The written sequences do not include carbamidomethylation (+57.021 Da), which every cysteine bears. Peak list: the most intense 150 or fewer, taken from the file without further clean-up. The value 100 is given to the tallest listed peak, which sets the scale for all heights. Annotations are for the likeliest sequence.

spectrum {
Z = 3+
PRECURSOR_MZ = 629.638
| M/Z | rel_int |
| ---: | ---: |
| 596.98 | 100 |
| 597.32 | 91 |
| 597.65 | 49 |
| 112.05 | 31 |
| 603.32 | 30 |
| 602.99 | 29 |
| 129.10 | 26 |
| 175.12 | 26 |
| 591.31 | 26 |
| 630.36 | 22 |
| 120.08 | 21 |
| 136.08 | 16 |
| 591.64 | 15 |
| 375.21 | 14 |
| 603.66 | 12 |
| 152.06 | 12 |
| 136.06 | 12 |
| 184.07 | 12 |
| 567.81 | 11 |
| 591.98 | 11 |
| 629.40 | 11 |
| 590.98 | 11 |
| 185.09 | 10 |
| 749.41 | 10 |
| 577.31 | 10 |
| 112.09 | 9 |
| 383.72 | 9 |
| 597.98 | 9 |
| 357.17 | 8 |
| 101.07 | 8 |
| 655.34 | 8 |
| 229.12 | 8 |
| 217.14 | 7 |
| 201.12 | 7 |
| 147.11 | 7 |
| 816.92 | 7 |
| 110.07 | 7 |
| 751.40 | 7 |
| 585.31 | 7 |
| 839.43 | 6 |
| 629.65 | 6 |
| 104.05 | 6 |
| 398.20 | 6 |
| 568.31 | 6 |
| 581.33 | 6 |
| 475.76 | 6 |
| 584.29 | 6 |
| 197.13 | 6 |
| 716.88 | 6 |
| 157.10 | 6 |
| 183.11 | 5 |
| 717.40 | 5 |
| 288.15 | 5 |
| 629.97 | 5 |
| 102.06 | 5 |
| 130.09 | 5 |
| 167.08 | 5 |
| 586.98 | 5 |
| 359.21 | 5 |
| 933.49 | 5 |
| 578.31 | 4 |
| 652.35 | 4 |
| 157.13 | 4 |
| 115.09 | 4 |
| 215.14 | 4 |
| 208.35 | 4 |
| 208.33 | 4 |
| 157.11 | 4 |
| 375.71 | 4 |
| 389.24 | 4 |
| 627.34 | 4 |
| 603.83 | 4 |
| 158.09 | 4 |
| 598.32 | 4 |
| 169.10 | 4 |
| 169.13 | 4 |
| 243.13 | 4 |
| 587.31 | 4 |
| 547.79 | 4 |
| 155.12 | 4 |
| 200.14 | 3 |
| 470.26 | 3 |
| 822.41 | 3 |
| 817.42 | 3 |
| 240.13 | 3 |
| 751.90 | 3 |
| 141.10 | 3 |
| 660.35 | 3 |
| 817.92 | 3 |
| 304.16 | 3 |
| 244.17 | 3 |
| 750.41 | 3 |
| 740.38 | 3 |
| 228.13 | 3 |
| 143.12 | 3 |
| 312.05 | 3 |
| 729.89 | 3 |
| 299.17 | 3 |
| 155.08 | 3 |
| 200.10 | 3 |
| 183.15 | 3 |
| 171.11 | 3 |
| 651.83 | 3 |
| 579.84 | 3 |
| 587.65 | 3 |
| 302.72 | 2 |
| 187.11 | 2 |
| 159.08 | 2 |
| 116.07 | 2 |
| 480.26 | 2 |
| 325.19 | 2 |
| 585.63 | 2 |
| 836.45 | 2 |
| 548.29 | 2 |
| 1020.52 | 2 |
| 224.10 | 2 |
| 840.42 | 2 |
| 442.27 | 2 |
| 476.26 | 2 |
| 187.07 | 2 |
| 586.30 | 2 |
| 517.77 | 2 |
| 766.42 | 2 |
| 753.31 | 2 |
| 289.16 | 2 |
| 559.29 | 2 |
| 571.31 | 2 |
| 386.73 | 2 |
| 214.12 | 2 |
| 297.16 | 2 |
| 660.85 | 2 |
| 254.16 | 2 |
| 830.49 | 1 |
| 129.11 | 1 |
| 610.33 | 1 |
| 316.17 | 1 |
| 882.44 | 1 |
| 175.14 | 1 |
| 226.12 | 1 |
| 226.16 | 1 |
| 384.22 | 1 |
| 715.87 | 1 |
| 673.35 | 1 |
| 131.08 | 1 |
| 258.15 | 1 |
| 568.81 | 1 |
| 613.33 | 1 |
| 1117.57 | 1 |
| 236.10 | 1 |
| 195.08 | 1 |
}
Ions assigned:
104.05	imm(M)
112.09	imm(R-NH3)
129.11	a1+
157.11	y1-H2O+
158.09	y1-NH3+
175.12	y1+
288.15	b2+
299.17	internal LNA
357.17	b3-H3PO4+
359.21	y3+
375.21	y7-NH3++
375.71	y7-NH3++ M+1
383.72	y7++
384.22	y7++ M+1
470.26	b4-H3PO4+
475.76	y9++
476.26	y9++ M+1
559.29	y11-NH3++
567.81	y11++
568.31	y11++ M+1
568.81	y11++ M+2
584.29	b5-H3PO4+
596.98	precursor-H3PO4+++
597.32	precursor-H3PO4+++ M+1
597.65	precursor-H3PO4+++ M+2
597.98	precursor-H3PO4+++ M+3
651.83	y13-NH3++
652.35	y6-NH3+
655.34	b6-H3PO4+
660.35	y13++
660.85	y13++ M+1
715.87	b14-H3PO4++
716.88	y14++
749.41	y7-NH3+
750.41	y7-NH3+ M+1
751.40	y15-H3PO4++
751.90	y15-H3PO4++ M+1
753.31	b6+
766.42	y7+
816.92	y16-H3PO4++
817.42	y16-H3PO4++ M+1
817.92	y16-H3PO4++ M+2
836.45	y8-NH3+
839.43	b8-H3PO4+
933.49	y9-NH3+
1020.52	y10-NH3+
1117.57	y11-NH3+
Proposed sequence: RMS[+79.9663]LNAPSPSPGPRPSR (confident, 99%)
Modified residues: phosphorylation on S3
Monoisotopic mass: 1885.8982 Da
Share of listed intensity explained: 44%
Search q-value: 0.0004
Taxon: Neurospora crassa

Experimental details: Sampled organism(s): Neurospora crassa. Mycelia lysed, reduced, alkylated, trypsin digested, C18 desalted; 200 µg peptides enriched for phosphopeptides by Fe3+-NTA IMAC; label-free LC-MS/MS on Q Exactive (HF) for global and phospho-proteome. The sample: strain: FGSC 2489; genotype: wild type; medium: Vogel's salts, pre-grown on 2% sucrose; treatment: D-xylose; dose: 2 mM; time: 2 minute; extract: IMAC phosphopeptide enrichment. Proteins were cut into peptides with trypsin.